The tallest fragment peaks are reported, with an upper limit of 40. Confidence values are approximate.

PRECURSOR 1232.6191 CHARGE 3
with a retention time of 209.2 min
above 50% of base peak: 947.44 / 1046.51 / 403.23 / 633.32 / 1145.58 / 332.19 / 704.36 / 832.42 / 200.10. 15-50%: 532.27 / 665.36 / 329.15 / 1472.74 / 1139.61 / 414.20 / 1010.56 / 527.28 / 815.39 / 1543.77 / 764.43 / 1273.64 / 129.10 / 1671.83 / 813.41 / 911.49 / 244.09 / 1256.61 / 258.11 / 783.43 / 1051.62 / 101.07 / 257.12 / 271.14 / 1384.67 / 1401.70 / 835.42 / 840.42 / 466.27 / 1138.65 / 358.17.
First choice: GLQDLKQQVEGTAQEAVSAAGAAAQQVVDQATEAGQK
Confidence in the match: 0.99
PTMs: none
Calculated mass: 3694.8398 Da
Mass error: -1.2 ppm
Intensity explained: 88%
Order taken from the database: G1-D4, K6-Q7, G11-E15, A16-A20, G21-A22, G35-K37
Annotated peaks: Imm-Q = 101.07 | y1-H2O = 129.10 | AQ internal = 200.10 | QD internal = 244.09 | QQ internal = 257.12 | QE internal = 258.11 | AAQ internal = 271.14 | AQE internal = 329.15 | y3 = 332.19 | GTAQ internal = 358.17 | y4 = 403.23 | b4 = 414.20 | b5 = 527.28 | y5 = 532.27 | y6 = 633.32 | y7 = 704.36 | b7 = 783.43 | b15 2+ = 813.41 | y8-NH3 = 815.39 | y8 = 832.42 | b8 = 911.49 | y9 = 947.44 | b9 = 1010.56 | y10 = 1046.51 | b10 = 1139.61 | y11 = 1145.58 | y12-NH3 = 1256.61 | y12 = 1273.64 | y13-NH3 = 1384.67 | y13 = 1401.70 | y14 = 1472.74 | y15 = 1543.77 | y17 = 1671.83

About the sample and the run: Source organism: Homo sapiens. Sample details: material: breast tumour tissue (FFPE) spiked with super-SILAC mix. enzyme=trypsin. Fragmented by HCD.